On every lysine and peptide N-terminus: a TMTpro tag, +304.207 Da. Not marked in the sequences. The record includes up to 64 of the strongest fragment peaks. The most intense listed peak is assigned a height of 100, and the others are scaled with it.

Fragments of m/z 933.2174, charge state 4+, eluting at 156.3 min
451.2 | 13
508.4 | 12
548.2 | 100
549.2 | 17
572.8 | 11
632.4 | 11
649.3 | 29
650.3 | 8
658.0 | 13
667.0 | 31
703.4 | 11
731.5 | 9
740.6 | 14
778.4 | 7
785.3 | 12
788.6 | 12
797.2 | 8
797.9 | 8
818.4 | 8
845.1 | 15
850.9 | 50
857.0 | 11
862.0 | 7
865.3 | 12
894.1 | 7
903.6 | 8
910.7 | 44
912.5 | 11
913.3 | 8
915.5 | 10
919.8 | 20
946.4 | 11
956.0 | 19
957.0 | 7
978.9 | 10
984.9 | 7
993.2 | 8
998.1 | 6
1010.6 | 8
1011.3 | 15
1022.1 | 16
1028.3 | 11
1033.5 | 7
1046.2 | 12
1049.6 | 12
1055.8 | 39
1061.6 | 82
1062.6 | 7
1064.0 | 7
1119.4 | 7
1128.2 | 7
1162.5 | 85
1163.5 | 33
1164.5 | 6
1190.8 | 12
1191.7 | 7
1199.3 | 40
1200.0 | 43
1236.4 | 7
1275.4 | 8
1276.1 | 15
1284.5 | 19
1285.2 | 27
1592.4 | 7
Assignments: y1 +K = 451.2 | y2 +P = 548.2 | y3 +T = 649.3 | y4 +E = 778.4 | y5 +S = 865.3 | y9++ = 667.0 | y10++ +F = 740.6 | y11++ +N = 797.2 | y12++ +E = 862.0 | y13++ +T = 912.5 | y14++ +S = 956.0 | y16++ +NT = 1064.0 | y17++ +E = 1128.2 | y20++ +PSE = 1284.5 | b3 +ITI = 632.4 | b4 +A = 703.4 | b5 +D = 818.4 | b6 +Q = 946.4 | b7 +S = 1033.5 | b8 +E = 1162.5 | b14++ = 910.7 | b19++ = 1200.0 | y20-H2O++ = 1275.4 | y2 isotope = 549.2 | y3 isotope = 650.3 | b8 isotope = 1163.5
Peptide call: ITIADQSEPSEENTSTENFPELQSETPK [99%]
Molecular formula: C147[13C]14H255N35[15N]4O61; Monoisotopic mass: 3728.8402 Da; Share of listed intensity explained: 50%; Backbone bonds with an ion: 19 of 27; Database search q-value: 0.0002; Precursor neutral mass: 3728.840 Da

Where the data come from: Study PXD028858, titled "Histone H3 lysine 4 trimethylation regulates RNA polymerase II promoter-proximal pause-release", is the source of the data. The sample was prepared from Mus musculus. Conditions of this sample: strain: E14 embryonic stem cells, DPY30-mAID; material: cells; extract: immunoprecipitate; mixed conditions: vehicle (DMSO) 0 h and auxin 8 h; anti-RNA polymerase II and IgG control pull-downs. Protein cleavage by trypsin. The spectra come from Orbitrap Fusion Lumos, and fragmentation was by CID. Fragments were measured at unit resolution, so match them within 0.5 m/z.